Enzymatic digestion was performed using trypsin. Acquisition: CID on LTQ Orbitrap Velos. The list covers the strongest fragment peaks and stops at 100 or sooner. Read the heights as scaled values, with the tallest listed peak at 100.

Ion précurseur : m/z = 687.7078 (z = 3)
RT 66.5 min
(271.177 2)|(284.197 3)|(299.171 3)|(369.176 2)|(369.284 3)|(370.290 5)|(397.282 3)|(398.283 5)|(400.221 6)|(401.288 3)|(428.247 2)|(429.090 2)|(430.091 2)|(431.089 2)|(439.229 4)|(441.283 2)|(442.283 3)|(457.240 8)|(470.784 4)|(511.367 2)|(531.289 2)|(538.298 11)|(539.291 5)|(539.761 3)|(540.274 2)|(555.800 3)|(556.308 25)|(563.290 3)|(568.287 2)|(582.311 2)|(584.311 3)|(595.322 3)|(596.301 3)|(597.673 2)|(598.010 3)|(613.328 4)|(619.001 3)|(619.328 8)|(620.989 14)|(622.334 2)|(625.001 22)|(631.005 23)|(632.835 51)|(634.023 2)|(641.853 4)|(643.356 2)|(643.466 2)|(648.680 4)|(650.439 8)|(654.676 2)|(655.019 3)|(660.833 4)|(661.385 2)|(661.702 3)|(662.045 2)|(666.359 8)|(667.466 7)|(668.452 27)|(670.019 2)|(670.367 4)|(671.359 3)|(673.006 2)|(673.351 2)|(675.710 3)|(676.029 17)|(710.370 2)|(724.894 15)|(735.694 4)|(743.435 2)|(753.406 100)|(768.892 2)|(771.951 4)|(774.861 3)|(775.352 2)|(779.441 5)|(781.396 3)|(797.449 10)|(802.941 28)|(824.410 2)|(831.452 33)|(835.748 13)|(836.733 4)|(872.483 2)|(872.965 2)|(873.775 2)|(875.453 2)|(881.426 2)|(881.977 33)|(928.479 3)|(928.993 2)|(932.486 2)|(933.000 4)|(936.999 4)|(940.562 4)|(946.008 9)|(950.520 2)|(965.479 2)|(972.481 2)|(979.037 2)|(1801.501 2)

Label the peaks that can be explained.
401.288 y3 | 555.800 y9^2 | 584.311 y10^2 | 632.835 y11^2 | 724.894 y13^2 | 753.406 y14^2 | 802.941 y15^2 | 831.452 y16^2 | 881.977 y17^2 | 946.008 y18^2 | 631.005 y18^3 | 299.171 b3 | 400.221 b4 | 457.240 b5 | 556.308 b6 | 613.328 b7 | 797.449 b9 | 872.965 y17-H2O^2 | 936.999 y18-H2O^2 | 439.229 b5-H2O | 538.298 b6-H2O | 595.322 b7-H2O | 596.301 b7-NH3 | 666.359 b8-H2O | 779.441 b9-H2O | 271.177 a3

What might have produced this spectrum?
1) VAQTGVGALPGPPEDRDILR, probability 99%